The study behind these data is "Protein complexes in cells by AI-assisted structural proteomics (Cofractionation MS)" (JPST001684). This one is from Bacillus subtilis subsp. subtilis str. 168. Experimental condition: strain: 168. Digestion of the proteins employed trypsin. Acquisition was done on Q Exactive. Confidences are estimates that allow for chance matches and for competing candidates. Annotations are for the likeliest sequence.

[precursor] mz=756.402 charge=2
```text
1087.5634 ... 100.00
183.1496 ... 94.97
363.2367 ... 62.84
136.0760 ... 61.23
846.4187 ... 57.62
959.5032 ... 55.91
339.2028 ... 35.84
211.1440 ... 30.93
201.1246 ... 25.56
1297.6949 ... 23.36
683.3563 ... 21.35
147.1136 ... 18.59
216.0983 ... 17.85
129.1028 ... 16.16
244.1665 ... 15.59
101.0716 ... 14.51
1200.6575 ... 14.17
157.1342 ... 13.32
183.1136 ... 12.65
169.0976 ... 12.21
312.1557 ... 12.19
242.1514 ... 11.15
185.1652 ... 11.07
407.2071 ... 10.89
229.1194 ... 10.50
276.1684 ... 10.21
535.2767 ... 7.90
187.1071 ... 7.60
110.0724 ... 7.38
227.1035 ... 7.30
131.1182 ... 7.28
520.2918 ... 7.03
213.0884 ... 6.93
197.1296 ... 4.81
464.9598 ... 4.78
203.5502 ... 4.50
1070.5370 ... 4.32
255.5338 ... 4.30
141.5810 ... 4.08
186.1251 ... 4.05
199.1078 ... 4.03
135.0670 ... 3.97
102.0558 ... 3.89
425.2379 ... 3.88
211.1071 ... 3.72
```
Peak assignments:
y2	276.17
y3	407.21
y4	520.29
y5	683.36
y6	846.42
y7	959.50
y8	1087.56
y9	1200.66
y10	1297.69
b3	312.16
b4	425.24
y8-NH3	1070.54
y8-H2O++	535.28
a2	187.11
internal PI-CO	183.15
internal PI	211.14
internal DP	213.09
internal IQ	242.15
internal PIQ	339.20
imm(Q)	101.07
imm(Y)	136.08
Likeliest peptide: VDPIQLYYLMSR[Methyl]
Match confidence: 0.85
PTMs: methylation on R12 | Molecular formula: C70H110N16O19S | Monoisotopic mass: 1510.7854 Da | Matched intensity: 68% | Cleavages seen: 9 of 11 | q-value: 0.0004 | From protein: Iron-sulfur cluster assembly protein SufD (sufD, O32165) | Protein positions: 385-396